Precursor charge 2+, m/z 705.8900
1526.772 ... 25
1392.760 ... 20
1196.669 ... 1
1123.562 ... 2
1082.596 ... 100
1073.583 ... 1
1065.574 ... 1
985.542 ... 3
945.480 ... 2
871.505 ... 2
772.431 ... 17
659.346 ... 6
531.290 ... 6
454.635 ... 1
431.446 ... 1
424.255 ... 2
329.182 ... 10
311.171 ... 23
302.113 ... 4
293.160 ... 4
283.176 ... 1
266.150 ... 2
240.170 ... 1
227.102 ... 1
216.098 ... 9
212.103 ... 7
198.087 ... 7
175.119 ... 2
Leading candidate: QSIPNVLQGEVAR
How sure: 0.99
Could also be: none
Molecular formula: C60H103N19O20
Calculated mass: 1409.7627 Da
Precursor mass error: +2.0 ppm
Matched intensity: 74%
Cleavages seen: 8 of 12
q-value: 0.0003
Protein: Mediator of RNA polymerase II transcription subunit 15 (Med15, Q924H2)
Organism: Mus musculus
Observed mass: 1409.765 Da
Peak assignments:
- 1082.596: y10
- 311.171: b3-H2O
- 772.431: y7
- 329.182: b3
- 216.098: b2
- 212.103: int PN
- 198.087: b2-H2O
- 659.346: y6
- 531.290: y5
- 985.542: y9
- 424.255: int IPNV
- 175.119: y1
- 871.505: y8
- 1065.574: y10-NH3

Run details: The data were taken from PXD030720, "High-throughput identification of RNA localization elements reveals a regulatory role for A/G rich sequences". The origin of the sample is Mus musculus. Conditions of this sample: material: RNA pull-down eluate from differentiated neuronal cell lysate; extract: desthiobiotinylated RNA affinity purification. Protease for the digest: trypsin. Mass spectrometer: Q Exactive HF. Fragments with a clear isotope pattern were recalculated as singly charged ions.